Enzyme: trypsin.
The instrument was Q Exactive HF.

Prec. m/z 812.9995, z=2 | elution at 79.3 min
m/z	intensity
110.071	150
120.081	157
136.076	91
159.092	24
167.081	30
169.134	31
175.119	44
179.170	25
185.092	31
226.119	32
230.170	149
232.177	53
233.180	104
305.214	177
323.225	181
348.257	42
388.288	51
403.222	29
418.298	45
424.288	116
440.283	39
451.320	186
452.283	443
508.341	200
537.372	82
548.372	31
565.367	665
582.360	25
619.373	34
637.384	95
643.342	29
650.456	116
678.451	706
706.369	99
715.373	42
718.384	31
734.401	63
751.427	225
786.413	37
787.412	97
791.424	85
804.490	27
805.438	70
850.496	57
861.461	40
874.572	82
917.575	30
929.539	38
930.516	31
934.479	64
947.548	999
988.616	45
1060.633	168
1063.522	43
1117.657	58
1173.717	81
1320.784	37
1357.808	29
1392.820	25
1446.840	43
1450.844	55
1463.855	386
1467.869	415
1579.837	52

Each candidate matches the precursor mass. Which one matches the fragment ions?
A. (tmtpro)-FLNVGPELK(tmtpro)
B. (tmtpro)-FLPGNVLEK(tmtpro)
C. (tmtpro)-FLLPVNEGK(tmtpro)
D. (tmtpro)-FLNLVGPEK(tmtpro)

C.

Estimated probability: 0.99
Explained peaks:
y6: 947.548
b3: 678.451
b2: 565.367
b1: 452.283
y4: 751.427
y2: 508.341
y1: 451.320
whole tag: 305.214
y7: 1060.633
imm(F): 120.081
a3: 650.456
a1: 424.288
y3: 637.384
b5: 874.572
a2: 537.372
y8: 1173.717
y4-NH3: 734.401
b7: 1117.657
y5: 850.496
b6: 988.616
y6-H2O: 929.539
y3-H2O: 619.373
y6-NH3: 930.516
parent-NH3++: 804.490